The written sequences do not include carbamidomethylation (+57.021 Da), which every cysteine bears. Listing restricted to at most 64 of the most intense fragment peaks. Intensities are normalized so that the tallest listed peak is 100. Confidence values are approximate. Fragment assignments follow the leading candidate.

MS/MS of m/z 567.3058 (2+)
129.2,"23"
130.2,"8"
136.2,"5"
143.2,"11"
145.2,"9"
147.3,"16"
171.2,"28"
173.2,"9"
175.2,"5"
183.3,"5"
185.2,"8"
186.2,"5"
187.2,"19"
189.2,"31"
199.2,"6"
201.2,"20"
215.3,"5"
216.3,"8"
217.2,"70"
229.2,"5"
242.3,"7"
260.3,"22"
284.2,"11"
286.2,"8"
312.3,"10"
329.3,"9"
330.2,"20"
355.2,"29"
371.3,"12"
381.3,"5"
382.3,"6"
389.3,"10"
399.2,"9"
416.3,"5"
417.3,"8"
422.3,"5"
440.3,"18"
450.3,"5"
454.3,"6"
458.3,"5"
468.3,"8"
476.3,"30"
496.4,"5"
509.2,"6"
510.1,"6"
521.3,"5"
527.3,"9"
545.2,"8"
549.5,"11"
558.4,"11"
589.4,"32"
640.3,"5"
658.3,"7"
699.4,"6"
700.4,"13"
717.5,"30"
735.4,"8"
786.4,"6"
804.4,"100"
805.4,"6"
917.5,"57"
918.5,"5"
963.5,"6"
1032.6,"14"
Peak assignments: y7 at 804.4; b2 at 217.2; y8 at 917.5; y5 at 589.4; a2 at 189.2; y4 at 476.3; y6 at 717.5; y1-H2O at 129.2; y2 at 260.3; b3 at 330.2; y1 at 147.3; y9 at 1032.6; y6-NH3 at 700.4; y3-H2O at 371.3; prec-H2O^2 at 558.4; b3-H2O at 312.3; y3 at 389.3; b5-H2O at 527.3; b4-H2O at 399.2; y5-H2O^2 at 286.2; b5 at 545.2; b4 at 417.3; b6 at 658.3; y2-H2O at 242.3; b2-H2O at 199.2; y7 iso1 at 805.4; y6-H2O at 699.4; y7-H2O at 786.4; y4-H2O at 458.3; b6-H2O at 640.3; y8 iso1 at 918.5
Best match: TDLSQLSELK
Confidence: 0.99
Theoretical neutral mass: 1132.5976 Da | Stretches of unproven order: none

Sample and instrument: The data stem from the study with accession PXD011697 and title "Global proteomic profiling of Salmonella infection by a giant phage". The biological source of the sample is Salmonella phage SPN3US. Conditions of this sample: material: cells; medium: M9CA medium with glucose. For digestion, trypsin was used. MS instrument: Orbitrap Fusion Lumos. MS2 resolution: low (0.5 m/z tolerance).